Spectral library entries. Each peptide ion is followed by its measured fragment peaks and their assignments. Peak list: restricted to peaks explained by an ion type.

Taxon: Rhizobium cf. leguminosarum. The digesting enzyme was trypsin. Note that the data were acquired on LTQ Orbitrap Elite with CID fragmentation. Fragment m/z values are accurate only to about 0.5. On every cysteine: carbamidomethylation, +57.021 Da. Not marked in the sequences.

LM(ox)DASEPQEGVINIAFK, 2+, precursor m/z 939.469
592.20 7 y5
608.24 5 y11^2+
645.20 13 b6-H2O
663.17 10 b6
705.34 8 y6
861.50 9 y8
990.52 12 y9
1118.63 5 y10
1173.51 7 b11
1215.69 100 y11
1216.59 25 y11 iso1
1286.69 8 b12
1344.69 11 y12
1431.79 15 y13
1731.72 5 b16
Match probability: 0.99

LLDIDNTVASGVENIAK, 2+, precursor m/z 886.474
341.99 30 b3
427.00 18 y4-H2O or a4
445.09 23 y4
542.11 26 a5
570.09 17 b5
574.10 46 y5
684.18 18 b6
730.20 86 y7
731.28 19 y7 iso1
768.32 25 b7-NH3
817.28 100 y8
818.27 37 y8 iso1
866.28 31 b8-H2O
937.34 17 b9-H2O
938.30 27 b9-NH3
955.31 26 b9
987.36 86 y10
988.36 33 y10 iso1
1042.35 27 b10
1088.46 29 y11
1198.41 25 b12
1202.47 42 y12
1203.46 20 y12 iso1
1299.46 19 y13-H2O
1300.48 20 y13-NH3
1317.54 60 y13
1318.53 25 y13 iso1
Match probability: 0.99

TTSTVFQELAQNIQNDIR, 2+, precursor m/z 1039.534
517.17 31 y4
645.19 77 y5
646.07 21 y5 iso1
758.28 42 y6
872.36 94 y7
873.36 46 y7 iso1
983.38 26 y8-NH3
990.40 20 b9-NH3
1000.38 100 y8
1001.34 27 y8 iso1
1007.38 28 b9
1008.45 22 b9 iso1
1054.38 25 y9-NH3
1071.50 97 y9
1072.44 59 y9 iso1
1078.45 31 b10
1184.55 64 y10
1185.52 53 y10 iso1
1206.48 35 b11
1313.59 37 y11
1314.69 24 y11 iso1
1433.60 36 b13
1434.66 31 b13 iso1
1441.65 29 y12
1561.79 46 b14
1562.80 24 b14 iso1
1588.72 46 y13
1589.69 20 y13 iso1
1903.98 34 b17
1904.88 30 b17 iso1
Match probability: 0.90

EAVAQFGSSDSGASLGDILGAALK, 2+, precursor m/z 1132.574
459.09 22 y5
572.17 28 y6
685.27 29 b7-H2O or y7
790.18 21 b8
800.44 27 y8
857.42 94 y9
858.39 47 y9 iso1
947.39 38 y20^2+
970.56 25 y10
982.99 46 y21^2+
1032.51 21 y22^2+
1057.53 100 y11
1058.52 40 y11 iso1
1185.60 49 y13
1186.71 37 y13 iso1
1207.39 25 b13
1208.39 21 b13 iso1
1272.62 57 y14
1273.60 30 y14 iso1
1387.65 36 y15
1388.49 24 y15 iso1
1390.56 22 b15-NH3
1474.72 42 y16
1561.75 39 y17
1562.74 31 y17 iso1
1618.68 90 y18
1619.74 69 y18 iso1
1765.75 70 y19
1766.82 58 y19 iso1
1805.71 33 b19
1806.75 26 b19 iso1
1933.83 26 b21
Match probability: 0.99